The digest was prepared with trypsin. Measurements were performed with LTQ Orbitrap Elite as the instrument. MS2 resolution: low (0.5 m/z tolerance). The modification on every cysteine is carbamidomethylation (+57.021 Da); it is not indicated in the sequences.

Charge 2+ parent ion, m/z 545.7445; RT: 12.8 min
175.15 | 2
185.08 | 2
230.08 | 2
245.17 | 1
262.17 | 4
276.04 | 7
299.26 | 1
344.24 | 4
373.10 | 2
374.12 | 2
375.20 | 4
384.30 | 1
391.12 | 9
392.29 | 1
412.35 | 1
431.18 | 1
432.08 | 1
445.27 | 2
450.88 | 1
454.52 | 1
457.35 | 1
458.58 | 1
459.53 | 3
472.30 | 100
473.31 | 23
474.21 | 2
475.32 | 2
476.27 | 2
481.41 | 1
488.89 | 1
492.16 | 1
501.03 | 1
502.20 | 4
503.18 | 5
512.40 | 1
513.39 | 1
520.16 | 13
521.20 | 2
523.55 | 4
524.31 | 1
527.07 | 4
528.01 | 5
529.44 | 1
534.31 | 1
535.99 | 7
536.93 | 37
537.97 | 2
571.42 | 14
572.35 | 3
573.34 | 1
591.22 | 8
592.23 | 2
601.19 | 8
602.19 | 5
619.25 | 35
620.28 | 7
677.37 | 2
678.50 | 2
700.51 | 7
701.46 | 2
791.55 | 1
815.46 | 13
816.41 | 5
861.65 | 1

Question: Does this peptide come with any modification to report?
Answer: Modifications to report: none.

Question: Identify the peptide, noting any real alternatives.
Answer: CDDEVPISR
P(correct): 0.99

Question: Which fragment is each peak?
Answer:
m/z 262.17: y2
m/z 276.04: b2
m/z 374.12: b3-NH3
m/z 375.20: y3
m/z 391.12: b3
m/z 392.29: b3 iso1
m/z 472.30: y4
m/z 473.31: y4 iso1
m/z 502.20: b4-H2O
m/z 503.18: b4-NH3
m/z 520.16: b4
m/z 521.20: b4 iso1
m/z 536.93: precursor-H2O²⁺
m/z 571.42: y5
m/z 572.35: y5 iso1
m/z 591.22: a5
m/z 601.19: b5-H2O
m/z 619.25: b5
m/z 620.28: b5 iso1
m/z 700.51: y6
m/z 701.46: y6 iso1
m/z 815.46: y7
m/z 816.41: y7 iso1

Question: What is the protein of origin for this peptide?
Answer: SET domain-containing protein (Tb10.70.6910, Q38CC2), residues 435 to 443.

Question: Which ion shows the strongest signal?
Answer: For m/z 472.30, the assignment is y4: the last 4 residues (PISR), charge 1+.

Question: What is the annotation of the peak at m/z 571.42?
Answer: m/z 571.42 = y5; the last 5 residues (VPISR), charge 1+.